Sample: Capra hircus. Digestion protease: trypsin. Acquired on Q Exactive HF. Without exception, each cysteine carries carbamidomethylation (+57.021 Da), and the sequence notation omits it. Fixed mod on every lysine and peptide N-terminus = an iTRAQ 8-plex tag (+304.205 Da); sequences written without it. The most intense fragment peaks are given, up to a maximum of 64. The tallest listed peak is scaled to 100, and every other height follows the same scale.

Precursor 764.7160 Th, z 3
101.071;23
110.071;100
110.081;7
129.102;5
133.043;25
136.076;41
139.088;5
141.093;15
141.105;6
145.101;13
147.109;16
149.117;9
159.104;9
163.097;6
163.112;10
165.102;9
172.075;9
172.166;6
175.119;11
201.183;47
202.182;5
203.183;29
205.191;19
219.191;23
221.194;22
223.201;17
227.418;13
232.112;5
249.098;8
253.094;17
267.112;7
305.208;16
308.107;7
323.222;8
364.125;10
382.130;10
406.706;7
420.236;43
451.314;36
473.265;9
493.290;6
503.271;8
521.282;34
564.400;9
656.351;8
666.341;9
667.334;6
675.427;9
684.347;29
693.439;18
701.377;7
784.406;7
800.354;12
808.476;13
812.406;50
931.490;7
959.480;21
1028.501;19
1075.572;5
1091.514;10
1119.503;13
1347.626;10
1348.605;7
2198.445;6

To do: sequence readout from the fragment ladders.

The precursor ion (m/z 764.7160, charge 3+) has a neutral mass of 2291.126 Da.

Take water plus a proton (19.018) as the start and read the y series from the C-terminus:
y1 451.314: +432.296 = K(+304.21)
y2 564.400: +113.086 = L/I
y3 693.439: +129.039 = E
y4 808.476: +115.037 = D
MH+ minus the last y ion: 1483.66 = an unassigned stretch

b ions in order from the N-terminus, measured from a proton (1.007):
b1 420.236: +419.229 = D with the terminal +304.21
b2 521.282: +101.046 = T
b3 684.347: +163.065 = Y
b4 812.406: +128.059 = Q
b5 959.480: +147.074 = F
b6 1119.503: +160.023 = C(+57.02)
b8 1347.626: +228.123 = possibly D + L/I, or E + V (order not shown)

Across the two ladders, b 1347.626 to the complement of y 808.476: 137.04 = H

What the steps support is DTYQFC[gap 228.123]HDELK; they leave the rest open. L = Leu or Ile.

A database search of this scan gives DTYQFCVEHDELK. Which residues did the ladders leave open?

228.123: VE, 228.111 by calculation
The peptide's calculated mass is 2291.135 Da.

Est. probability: 0.99
Peak identities: 101.071 [Imm-Q]; 110.071 [Imm-H]; 133.043 [Imm-C(cam)]; 136.076 [Imm-Y]; 253.094 [internal-HD]; 308.107 [internal-FC]; 420.236 [b1]; 451.314 [y1]; 473.265 [y5++]; 493.290 [a2]; 503.271 [b2-H2O]; 521.282 [b2]; 564.400 [y2]; 656.351 [a3]; 666.341 [b3-H2O]; 667.334 [y8++]; 675.427 [y3-H2O]; 684.347 [b3]; 693.439 [y3]; 784.406 [a4]; 800.354 [b10++]; 808.476 [y4]; 812.406 [b4]; 959.480 [b5]; 1091.514 [a6]; 1119.503 [b6]; 1347.626 [b8]